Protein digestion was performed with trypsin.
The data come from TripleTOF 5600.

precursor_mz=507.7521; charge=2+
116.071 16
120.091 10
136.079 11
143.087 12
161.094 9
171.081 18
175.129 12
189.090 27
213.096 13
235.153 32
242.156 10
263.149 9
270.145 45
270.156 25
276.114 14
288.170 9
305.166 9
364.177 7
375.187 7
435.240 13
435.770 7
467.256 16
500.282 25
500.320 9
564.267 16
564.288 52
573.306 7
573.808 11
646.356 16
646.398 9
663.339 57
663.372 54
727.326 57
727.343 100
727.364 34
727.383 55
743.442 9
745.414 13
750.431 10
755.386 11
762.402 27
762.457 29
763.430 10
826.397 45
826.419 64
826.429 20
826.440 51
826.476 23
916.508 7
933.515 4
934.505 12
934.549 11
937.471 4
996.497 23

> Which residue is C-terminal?
Arginine, written R.

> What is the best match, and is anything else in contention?
STVYEM(ox)LR (prob. 99%)

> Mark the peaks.
136.079 (imm(Y)); 161.094 (a(2)); 171.081 (b(2)-H2O); 189.090 (b(2)); 270.145 (b(3)-H2O); 364.177 (y(5)++); 435.240 (y(3)); 500.282 (y(4)-CH4SO); 564.288 (y(4)); 727.343 (y(5)); 826.419 (y(6))

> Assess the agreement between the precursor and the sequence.
+4.4 ppm, based on a calculated m/z of 507.7499.